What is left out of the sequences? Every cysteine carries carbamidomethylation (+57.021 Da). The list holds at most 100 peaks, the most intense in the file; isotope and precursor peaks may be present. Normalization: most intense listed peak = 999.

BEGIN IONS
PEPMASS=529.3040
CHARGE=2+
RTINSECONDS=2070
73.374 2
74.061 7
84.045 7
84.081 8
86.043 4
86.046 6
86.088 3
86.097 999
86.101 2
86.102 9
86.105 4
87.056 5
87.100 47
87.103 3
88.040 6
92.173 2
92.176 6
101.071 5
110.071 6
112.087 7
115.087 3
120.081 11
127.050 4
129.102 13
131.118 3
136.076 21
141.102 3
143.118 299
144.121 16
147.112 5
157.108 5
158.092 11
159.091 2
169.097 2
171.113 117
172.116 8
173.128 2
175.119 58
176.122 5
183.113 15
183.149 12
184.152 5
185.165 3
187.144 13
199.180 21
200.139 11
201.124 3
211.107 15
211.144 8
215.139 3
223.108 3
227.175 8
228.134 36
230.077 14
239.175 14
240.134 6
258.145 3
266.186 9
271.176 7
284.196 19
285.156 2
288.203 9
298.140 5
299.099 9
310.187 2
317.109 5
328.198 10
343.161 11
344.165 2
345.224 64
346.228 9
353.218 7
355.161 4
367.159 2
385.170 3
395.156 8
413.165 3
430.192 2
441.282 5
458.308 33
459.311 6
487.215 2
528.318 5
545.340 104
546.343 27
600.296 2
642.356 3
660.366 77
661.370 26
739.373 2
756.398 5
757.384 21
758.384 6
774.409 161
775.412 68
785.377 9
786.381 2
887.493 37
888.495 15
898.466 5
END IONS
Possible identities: {"GLINDSLGLR": "99%"}
Modifications: none
Elemental formula: C45H80N14O15
Bonds covered: 8 of 9
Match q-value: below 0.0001
Source protein: Lipoprotein NlpI (nlpI, B6ENE7)
Organism: Aliivibrio salmonicida
Fragment assignments: immonium L/I = 86.097, a2 = 143.118, y7 = 774.409, b2 = 171.113, y5 = 545.340, y6 = 660.366, y7 M+1 = 775.412, y3 = 345.224, y1 = 175.119, y8 = 887.493, int IN = 228.134, y4 = 458.308, y5 M+1 = 546.343, y6 M+1 = 661.370, int LI-CO = 199.180, y7-NH3 = 757.384, b3 = 284.196, a2 M+1 = 144.121, y8 M+1 = 888.495, int SL-H2O = 183.113, int ND = 230.077, y1-NH3 = 158.092, int IND = 343.161, int IN-CO = 200.139, y3-NH3 = 328.198, y2 = 288.203, int NDS-H2O = 299.099, b3-H2O = 266.186, y3 M+1 = 346.228, int LI = 227.175, b2 M+1 = 172.116, y2-NH3 = 271.176, immonium R-NH3 = 112.087, immonium D = 88.040, y4 M+1 = 459.311, y7-NH3 M+1 = 758.384, int SLG-H2O = 240.134, y4-NH3 = 441.282, immonium N = 87.056, int NDS = 317.109, y1 M+1 = 176.122, y7-H2O = 756.398, y1-H2O = 157.108, int SLG = 258.145, y6-H2O = 642.356, int SL = 201.124, int SL-CO = 173.128, int INDS = 430.192, b6 = 600.296, int IND M+1 = 344.165

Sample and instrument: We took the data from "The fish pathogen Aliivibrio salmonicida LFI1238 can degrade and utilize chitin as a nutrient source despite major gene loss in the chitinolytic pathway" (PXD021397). The sample analysed here came from Aliivibrio salmonicida LFI1238. Conditions of this sample: strain: LFI1238; medium: minimal medium with 1% beta-chitin as sole carbon source; time: mid-exponential phase. The enzyme used for digestion was trypsin. Note that the data were acquired on Q Exactive with HCD fragmentation.